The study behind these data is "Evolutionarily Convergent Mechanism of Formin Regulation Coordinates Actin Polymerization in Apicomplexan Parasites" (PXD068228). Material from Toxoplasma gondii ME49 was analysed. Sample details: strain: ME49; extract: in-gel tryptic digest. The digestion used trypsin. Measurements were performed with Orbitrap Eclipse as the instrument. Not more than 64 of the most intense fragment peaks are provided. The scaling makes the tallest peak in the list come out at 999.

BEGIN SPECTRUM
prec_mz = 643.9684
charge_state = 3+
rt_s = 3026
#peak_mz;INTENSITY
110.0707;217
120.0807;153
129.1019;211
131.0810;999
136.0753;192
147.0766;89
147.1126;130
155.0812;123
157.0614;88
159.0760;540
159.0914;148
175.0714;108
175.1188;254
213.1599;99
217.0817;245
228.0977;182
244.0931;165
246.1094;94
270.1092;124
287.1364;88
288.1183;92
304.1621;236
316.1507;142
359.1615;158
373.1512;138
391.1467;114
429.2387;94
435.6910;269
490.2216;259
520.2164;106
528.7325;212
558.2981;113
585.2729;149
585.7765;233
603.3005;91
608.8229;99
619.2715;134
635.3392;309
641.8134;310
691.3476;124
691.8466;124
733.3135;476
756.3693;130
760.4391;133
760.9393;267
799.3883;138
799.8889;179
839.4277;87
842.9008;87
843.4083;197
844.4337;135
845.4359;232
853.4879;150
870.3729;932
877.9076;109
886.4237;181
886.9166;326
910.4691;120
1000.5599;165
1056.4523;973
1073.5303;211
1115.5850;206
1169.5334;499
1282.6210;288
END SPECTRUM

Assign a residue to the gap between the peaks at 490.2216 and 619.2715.
Gap: 129.0499 | Match: glutamate (E) | Residue mass: 129.0426

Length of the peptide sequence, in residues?
It contains 17 residues.

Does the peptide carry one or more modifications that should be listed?
No, nothing to report.

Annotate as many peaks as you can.
175.12 -> y_1 +R, 304.16 -> y_2 +E, 490.22 -> y_4 +GE, 619.27 -> y_5 +E, 733.31 -> y_6 +N, 870.37 -> y_7 +H, 435.69 -> y_7²⁺, 1056.45 -> y_8 +W, 528.73 -> y_8²⁺, 1169.53 -> y_9 +L, 585.27 -> y_9²⁺, 1282.62 -> y_10 +L, 641.81 -> y_10²⁺, 691.35 -> y_11²⁺ +V, 799.39 -> y_13²⁺ +SE, 842.90 -> y_14²⁺ +S, 886.42 -> y_15²⁺ +S, 159.08 -> b_2 +SA, 246.11 -> b_3 +S, 287.14 -> y_2-NH3, 520.22 -> y_8-NH3²⁺, 877.91 -> y_15-NH3²⁺, 228.10 -> b_3-H2O, 131.08 -> a_2, 147.08 -> SS-CO internal, 157.06 -> SS-H2O internal, 175.07 -> SS internal, 213.16 -> VL internal, 217.08 -> SE internal, 244.09 -> NE internal, 316.15 -> SEV internal, 391.15 -> SSSE internal, 429.24 -> SEVL internal, 110.07 -> immonium H, 159.09 -> immonium W, 691.85 -> y_11²⁺ M+1, 799.89 -> y_13²⁺ M+1

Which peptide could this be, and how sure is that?
SASSSEVLLWHNEGEER
ID confidence: firm, 99%

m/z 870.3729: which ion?
m/z 870.3729 is assigned as y_7, that is, the last 7 residues (HNEGEER), charge 1+.